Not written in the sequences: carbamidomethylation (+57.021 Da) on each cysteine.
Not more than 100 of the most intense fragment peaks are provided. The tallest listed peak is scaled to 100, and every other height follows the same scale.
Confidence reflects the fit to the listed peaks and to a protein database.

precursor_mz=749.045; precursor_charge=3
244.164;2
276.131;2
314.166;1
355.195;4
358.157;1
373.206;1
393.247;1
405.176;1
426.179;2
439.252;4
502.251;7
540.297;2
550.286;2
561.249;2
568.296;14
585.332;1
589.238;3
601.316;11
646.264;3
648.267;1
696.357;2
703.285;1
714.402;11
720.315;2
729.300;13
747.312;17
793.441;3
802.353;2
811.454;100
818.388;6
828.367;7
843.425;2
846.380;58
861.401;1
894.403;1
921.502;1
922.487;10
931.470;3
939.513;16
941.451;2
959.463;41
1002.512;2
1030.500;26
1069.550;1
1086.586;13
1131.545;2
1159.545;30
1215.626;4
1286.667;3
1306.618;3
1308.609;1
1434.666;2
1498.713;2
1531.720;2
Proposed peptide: PPACYGTVLAEFQPLVEEPK
Estimated confidence: very high
Mods: only the fixed ones; Calculated monoisotopic mass: 2244.1137 Da; Share of listed intensity explained: 94%; Taxon: Mus musculus; Neutral mass: 2244.113 Da; Specificity: one end was not made by the enzyme
Fragment matches:
* 244.164 = y2+
* 373.206 = y3+
* 502.251 = y4+
* 601.316 = y5+
* 714.402 = y6+
* 811.454 = y7+
* 939.513 = y8+
* 1086.586 = y9+
* 1215.626 = y10+
* 1286.667 = y11+
* 426.179 = b4+
* 589.238 = b5+
* 646.264 = b6+
* 747.312 = b7+
* 846.380 = b8+
* 959.463 = b9+
* 1030.500 = b10+
* 1159.545 = b11+
* 1306.618 = b12+
* 1434.666 = b13+
* 1531.720 = b14+
* 355.195 = y3-H2O+
* 793.441 = y7-H2O+
* 921.502 = y8-H2O+
* 922.487 = y8-NH3+
* 1069.550 = y9-NH3+
* 729.300 = b7-H2O+
* 828.367 = b8-H2O+
* 941.451 = b9-H2O+
* 561.249 = a5+
* 818.388 = a8+
* 931.470 = a9+
* 1002.512 = a10+
* 1131.545 = a11+
* 358.157 = int VEE
* 405.176 = int EFQ
* 439.252 = int PLVE
* 568.296 = int PLVEE

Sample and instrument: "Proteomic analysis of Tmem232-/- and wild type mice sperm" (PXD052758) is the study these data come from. The biological source of the sample is Mus musculus. The sample: material: sperm from caudal epididymis; time: 8 weeks old; multiplexed genotypes: Tmem232 knockout and wild type. For digestion, trypsin was used. Acquisition was done on timsTOF Pro. Fragments with a clear isotope pattern were recalculated as singly charged ions.